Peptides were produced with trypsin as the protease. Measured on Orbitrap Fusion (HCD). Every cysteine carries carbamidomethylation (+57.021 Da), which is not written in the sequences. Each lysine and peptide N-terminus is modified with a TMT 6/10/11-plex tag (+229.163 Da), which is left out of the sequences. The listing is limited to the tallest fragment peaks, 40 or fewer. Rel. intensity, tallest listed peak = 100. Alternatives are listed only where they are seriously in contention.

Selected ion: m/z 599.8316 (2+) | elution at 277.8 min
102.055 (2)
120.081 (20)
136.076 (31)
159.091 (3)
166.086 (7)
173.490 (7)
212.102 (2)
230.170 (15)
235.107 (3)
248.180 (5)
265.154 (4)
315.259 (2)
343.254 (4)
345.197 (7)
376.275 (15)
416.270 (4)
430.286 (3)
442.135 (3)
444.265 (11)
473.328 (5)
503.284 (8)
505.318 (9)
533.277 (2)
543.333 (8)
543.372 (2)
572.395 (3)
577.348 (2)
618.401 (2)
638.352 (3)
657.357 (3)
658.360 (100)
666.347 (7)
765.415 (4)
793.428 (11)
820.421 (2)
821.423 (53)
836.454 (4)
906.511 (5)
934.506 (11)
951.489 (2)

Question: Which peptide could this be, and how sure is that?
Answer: DVVDYLVF
P(correct): 0.99
Next best: none in contention

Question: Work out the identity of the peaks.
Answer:
* 658.360 = b4
* 821.423 = b5
* 136.076 = imm(Y)
* 120.081 = imm(F)
* 230.170 = cleaved tag
* 793.428 = a5
* 934.506 = b6
* 444.265 = b2
* 543.333 = b3
* 345.197 = b1
* 166.086 = y1
* 906.511 = a6
* 836.454 = y7-H2O
* 265.154 = y2
* 416.270 = a2

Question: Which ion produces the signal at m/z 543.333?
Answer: The peak at m/z 543.333 is b3: the first 3 residues (DVV), charge 1+.

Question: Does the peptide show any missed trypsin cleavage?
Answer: No missed sites.